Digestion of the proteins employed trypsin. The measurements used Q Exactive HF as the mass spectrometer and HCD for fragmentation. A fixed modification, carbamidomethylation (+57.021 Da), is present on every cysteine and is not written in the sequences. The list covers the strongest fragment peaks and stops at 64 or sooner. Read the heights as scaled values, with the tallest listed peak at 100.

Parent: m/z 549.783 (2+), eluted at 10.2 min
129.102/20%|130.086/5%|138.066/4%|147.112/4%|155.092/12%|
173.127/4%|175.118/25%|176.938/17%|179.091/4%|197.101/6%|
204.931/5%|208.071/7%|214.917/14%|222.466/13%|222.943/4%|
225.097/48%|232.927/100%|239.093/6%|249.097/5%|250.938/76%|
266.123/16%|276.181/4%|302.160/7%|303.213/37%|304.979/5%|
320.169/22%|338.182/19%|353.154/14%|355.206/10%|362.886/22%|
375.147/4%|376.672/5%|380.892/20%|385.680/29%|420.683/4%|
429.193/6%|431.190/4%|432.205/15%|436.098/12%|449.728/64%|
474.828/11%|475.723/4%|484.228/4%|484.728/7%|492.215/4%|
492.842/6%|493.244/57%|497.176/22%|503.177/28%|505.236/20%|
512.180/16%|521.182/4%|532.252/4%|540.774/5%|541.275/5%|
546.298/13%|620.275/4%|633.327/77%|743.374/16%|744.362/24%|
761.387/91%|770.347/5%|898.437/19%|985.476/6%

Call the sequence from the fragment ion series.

The precursor at m/z 549.783 with charge 2+ has a neutral mass of 1097.551 Da.

From the C-terminus, the y series, with water plus one proton (19.018) as its origin:
y1 147.112: +128.094 = K
y2 303.213: +156.101 = R
y4 546.298: +243.085 = perhaps D + Q, or E + N, or G + W (order unknown)
y5 633.327: +87.029 = S
y6 761.387: +128.060 = Q
y7 898.437: +137.050 = H
y8 985.476: +87.039 = S
Last y ion to MH+: 113.08 = L/I

Partial sequence: LSHQS[gap 243.085]RK. L stands for leucine or isoleucine, which have the same mass.

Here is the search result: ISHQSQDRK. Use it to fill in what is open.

243.085: QD, 243.086 by calculation
Its calculated mass is 1097.558 Da, and the precursor gives 1097.551.

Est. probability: 99%
Ions assigned: 761.387 (y6), 633.327 (y5), 449.728 (y7++), 493.244 (y8++), 225.097 (SH internal), 303.213 (y2), 744.362 (y6-NH3), 320.169 (b3-H2O), 129.102 (y1-H2O), 338.182 (b3), 898.437 (y7), 266.123 (HQ internal), 743.374 (y6-H2O), 353.154 (SHQ internal), 546.298 (y4), 484.728 (y8-NH3++), 197.101 (SH-CO internal), 985.476 (y8), 541.275 (precursor-NH3++), 130.086 (y1-NH3), 540.774 (precursor-H2O++), 173.127 (a2), 147.112 (y1)